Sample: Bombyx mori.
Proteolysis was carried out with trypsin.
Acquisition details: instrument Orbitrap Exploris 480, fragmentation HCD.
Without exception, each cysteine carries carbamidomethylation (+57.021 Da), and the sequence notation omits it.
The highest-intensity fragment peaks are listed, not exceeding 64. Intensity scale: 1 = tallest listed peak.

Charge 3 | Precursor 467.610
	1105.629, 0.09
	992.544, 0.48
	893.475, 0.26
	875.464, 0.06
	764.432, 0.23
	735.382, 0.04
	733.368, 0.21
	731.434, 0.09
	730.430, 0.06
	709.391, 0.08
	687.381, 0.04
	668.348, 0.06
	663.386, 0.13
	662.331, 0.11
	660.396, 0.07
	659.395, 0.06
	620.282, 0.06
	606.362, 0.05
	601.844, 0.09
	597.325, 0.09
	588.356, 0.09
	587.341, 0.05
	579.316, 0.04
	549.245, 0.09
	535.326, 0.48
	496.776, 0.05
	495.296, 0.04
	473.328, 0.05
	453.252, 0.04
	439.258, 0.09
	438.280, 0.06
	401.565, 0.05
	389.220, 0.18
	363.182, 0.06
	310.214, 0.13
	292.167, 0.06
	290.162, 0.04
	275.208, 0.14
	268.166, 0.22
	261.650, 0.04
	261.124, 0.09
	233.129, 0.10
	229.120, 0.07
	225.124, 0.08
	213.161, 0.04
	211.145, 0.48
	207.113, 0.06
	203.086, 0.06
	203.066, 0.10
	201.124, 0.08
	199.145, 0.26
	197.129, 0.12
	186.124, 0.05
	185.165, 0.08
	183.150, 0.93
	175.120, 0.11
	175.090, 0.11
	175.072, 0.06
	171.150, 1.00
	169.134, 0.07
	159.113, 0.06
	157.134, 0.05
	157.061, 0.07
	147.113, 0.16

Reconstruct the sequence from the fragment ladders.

Neutral precursor mass: 1399.808 Da, from m/z 467.610 at charge 3+.

y series, C-terminal end first, starting from the mass of water plus a proton (19.018):
y1 147.113: +128.095 = K
y2 275.208: +128.095 = K
y4 535.326: +260.118 = perhaps L/I + M(+15.99), or P + Y (order unknown)
y5 606.362: +71.036 = A
y6 663.386: +57.024 = G
y7 764.432: +101.046 = T
y8 893.475: +129.043 = E
y9 992.544: +99.069 = V
y10 1105.629: +113.085 = L/I
From the last y ion to the whole peptide (MH+): 295.19 = residues not identified by this step

These singly charged ions give only part of the sequence: <gap 295.19>LVETGA<gap 260.118>KK. Read L as L or I.

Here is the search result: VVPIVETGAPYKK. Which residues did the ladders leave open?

VVP accounts for the 295.19 gap (calc. 295.190).
PY accounts for the 260.118 gap (calc. 260.116).
Total: 1399.808 Da calculated, 1399.808 Da from the precursor.

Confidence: secure
Fragment ions: 147.113 -> y1, 169.134 -> internal VP-CO, 171.150 -> a2, 183.150 -> internal PI-CO, 185.165 -> internal IV-CO, 197.129 -> internal VP, 199.145 -> b2, 201.124 -> internal VE-CO, 211.145 -> internal PI, 213.161 -> internal IV, 229.120 -> internal VE, 233.129 -> internal PY-CO, 261.124 -> internal PY, 268.166 -> y4++, 275.208 -> y2, 292.167 -> internal YK, 310.214 -> internal VPI, 389.220 -> internal PYK, 401.565 -> y11+++, 439.258 -> internal PIVE, 496.776 -> y9++, 535.326 -> y4, 597.325 -> internal PIVETG, 601.844 -> y11++, 606.362 -> y5, 663.386 -> y6, 764.432 -> y7, 875.464 -> y8-H2O, 893.475 -> y8, 992.544 -> y9, 1105.629 -> y10